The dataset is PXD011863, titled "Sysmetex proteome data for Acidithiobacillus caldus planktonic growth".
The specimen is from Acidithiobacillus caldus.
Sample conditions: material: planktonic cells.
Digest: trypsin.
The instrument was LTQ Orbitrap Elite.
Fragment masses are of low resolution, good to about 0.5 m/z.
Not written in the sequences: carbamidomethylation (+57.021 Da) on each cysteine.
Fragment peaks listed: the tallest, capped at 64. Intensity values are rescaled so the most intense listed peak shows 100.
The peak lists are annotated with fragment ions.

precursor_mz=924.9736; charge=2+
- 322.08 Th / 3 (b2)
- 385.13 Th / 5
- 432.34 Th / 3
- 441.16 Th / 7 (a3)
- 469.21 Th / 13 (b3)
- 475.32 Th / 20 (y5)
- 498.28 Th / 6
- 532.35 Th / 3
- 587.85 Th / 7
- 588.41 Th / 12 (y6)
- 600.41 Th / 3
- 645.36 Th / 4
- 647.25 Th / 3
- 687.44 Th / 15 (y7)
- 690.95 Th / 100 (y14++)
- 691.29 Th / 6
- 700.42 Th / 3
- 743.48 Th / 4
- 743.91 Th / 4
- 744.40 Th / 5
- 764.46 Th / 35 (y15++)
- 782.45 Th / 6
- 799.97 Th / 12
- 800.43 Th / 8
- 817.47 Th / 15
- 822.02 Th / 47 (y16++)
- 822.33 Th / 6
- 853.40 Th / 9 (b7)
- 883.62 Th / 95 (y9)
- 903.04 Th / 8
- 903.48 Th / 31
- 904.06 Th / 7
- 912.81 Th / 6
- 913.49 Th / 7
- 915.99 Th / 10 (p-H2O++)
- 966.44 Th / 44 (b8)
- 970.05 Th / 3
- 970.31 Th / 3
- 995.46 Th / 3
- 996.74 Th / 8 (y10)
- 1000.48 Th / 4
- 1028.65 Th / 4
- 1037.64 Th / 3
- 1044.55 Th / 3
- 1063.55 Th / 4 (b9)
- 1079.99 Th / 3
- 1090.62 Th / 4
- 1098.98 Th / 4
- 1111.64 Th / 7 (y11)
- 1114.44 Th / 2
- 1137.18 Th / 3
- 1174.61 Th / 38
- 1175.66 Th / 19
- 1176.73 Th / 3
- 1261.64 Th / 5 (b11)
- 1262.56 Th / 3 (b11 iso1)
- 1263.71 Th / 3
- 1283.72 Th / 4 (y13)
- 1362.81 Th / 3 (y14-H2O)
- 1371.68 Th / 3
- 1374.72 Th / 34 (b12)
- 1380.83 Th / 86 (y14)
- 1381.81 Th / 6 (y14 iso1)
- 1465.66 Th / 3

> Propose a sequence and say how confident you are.
[Carbamyl]-YDFPGDDIPVVIGSALK
Estimated confidence: highly likely, 90%
Other contenders: none

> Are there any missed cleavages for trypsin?
Missed sites: 0.

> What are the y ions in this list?
y5, y6, y7, y9, y10, y11, y13, y14, y15 and y16.

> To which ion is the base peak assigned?
m/z 690.95: y14++, the last 14 residues (PGDDIPVVIGSALK), charge 2+.

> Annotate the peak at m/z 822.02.
The ion y16++ accounts for m/z 822.02: the last 16 residues (DFPGDDIPVVIGSALK), charge 2+.